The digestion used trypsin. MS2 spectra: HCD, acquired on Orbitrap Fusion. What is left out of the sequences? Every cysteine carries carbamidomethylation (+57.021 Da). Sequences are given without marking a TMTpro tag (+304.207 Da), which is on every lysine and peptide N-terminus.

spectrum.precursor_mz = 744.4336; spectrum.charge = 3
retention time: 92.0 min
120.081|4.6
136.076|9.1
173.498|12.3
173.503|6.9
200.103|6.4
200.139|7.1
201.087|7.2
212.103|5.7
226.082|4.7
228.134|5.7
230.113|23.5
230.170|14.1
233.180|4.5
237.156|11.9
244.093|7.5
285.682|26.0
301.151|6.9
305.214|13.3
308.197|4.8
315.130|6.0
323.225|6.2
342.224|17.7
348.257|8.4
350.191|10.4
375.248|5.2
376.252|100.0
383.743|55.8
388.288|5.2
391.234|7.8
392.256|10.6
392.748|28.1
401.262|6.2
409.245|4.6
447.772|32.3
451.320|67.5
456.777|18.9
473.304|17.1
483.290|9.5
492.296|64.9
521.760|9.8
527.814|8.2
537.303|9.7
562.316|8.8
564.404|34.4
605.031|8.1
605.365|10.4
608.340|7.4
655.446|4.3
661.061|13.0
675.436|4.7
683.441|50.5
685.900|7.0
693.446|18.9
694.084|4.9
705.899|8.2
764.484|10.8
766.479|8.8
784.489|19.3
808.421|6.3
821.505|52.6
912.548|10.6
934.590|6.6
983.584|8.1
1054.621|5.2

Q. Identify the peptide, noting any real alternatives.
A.
1. APPLTQAAENIGAELK, firm, 99%

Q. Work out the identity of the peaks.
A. 200.103 (QA internal) | 200.139 (NI-CO internal) | 201.087 (AE internal) | 212.103 (TQ-H2O internal) | 226.082 (EN-H2O internal) | 228.134 (NI internal) | 230.113 (TQ internal) | 244.093 (EN internal) | 301.151 (TQA internal) | 305.214 (intact tag) | 308.197 (PPL internal) | 315.130 (AEN internal) | 348.257 (a1) | 376.252 (b1) | 409.245 (PPLT internal) | 451.320 (y1) | 473.304 (b2) | 537.303 (PPLTQ internal) | 564.404 (y2) | 608.340 (PPLTQA internal) | 655.446 (a4) | 675.436 (y3-H2O) | 683.441 (b4) | 693.446 (y3) | 764.484 (y4) | 766.479 (b5-H2O) | 784.489 (b5) | 821.505 (y5) | 912.548 (b6) | 934.590 (y6) | 983.584 (b7) | 1054.621 (b8)

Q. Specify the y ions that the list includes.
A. y1, y2, y3, y4, y5 and y6.

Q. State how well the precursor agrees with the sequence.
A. Calculation gives m/z 744.4346, hence an error of -1.3 ppm.

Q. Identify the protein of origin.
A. Proton-coupled zinc antiporter SLC30A9, mitochondrial (Slc30a9, A0A8I5ZUD8), residues 84 to 99.